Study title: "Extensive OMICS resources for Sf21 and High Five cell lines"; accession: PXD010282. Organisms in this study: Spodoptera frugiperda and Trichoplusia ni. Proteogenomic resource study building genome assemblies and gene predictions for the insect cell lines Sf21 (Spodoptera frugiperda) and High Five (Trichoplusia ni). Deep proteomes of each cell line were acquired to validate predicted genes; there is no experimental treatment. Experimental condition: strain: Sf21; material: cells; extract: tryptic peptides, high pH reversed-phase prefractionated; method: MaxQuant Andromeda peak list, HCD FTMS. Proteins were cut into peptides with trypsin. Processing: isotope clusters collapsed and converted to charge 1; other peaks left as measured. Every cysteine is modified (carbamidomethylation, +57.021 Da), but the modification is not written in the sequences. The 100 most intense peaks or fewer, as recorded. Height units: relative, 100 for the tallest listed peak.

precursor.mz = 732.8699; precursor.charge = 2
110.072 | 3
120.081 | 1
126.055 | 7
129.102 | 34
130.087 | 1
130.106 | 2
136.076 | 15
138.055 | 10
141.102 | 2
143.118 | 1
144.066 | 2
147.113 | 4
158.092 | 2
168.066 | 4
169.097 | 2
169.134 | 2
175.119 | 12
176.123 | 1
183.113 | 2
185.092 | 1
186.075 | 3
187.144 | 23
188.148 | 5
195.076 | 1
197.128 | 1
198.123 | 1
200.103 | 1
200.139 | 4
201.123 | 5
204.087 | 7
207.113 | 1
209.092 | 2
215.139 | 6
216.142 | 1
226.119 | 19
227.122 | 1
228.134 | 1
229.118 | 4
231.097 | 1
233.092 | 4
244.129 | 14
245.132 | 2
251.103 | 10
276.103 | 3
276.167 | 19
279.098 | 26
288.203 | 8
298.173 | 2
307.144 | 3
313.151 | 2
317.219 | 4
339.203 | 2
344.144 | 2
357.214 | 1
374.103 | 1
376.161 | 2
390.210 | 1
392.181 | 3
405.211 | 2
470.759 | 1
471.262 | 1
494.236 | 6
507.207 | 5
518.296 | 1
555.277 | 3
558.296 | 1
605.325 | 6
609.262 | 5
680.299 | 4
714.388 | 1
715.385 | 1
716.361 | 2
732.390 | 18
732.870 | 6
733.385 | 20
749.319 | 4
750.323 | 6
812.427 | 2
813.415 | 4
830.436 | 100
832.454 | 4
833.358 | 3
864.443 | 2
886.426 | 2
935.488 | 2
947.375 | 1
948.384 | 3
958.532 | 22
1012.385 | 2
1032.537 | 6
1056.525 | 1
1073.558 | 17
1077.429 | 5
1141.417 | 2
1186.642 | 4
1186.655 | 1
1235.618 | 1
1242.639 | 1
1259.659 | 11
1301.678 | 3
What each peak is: 175.12 is y(1) +R | 276.17 is y(2) +T | 405.21 is y(3) +E | 518.30 is y(4) +L | 605.33 is y(5) +S | 830.44 is y(7) +PQ | 958.53 is y(8) +K | 1073.56 is y(9) +D | 1186.64 is y(10) +I | 1301.68 is y(11) +D | 279.10 is b(2) +YD | 392.18 is b(3) +I | 507.21 is b(4) +D | 158.09 is y(1)-NH3 | 716.36 is y(6)-NH3 | 812.43 is y(7)-H2O | 813.42 is y(7)-NH3 | 470.76 is y(8)-H2O 2+ | 1056.53 is y(9)-NH3 | 251.10 is a(2) | 732.87 is parent 2+ | 183.11 is internal SL-H2O | 198.12 is internal PQ-CO | 201.12 is internal SL | 226.12 is internal PQ | 229.12 is internal DI | 231.10 is internal ET | 244.13 is internal DK | 313.15 is internal PQS | 344.14 is internal DID | 357.21 is internal IDK | 555.28 is internal PQSLE | 136.08 is imm(Y) | 176.12 is y(1) 13C | 227.12 is internal PQ 13C | 245.13 is internal DK 13C | 471.26 is y(8)-H2O 2+ 13C
Rank 1: YDIDKPQSLETR
Conf.: 99%
Elemental formula: C63H101N17O23
Theoretical neutral mass: 1463.7256 Da
Error: -0.3 ppm
Intensity explained: 54%
Cleavages seen: 10 of 11
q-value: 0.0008
Stretches of unproven order: P6-Q7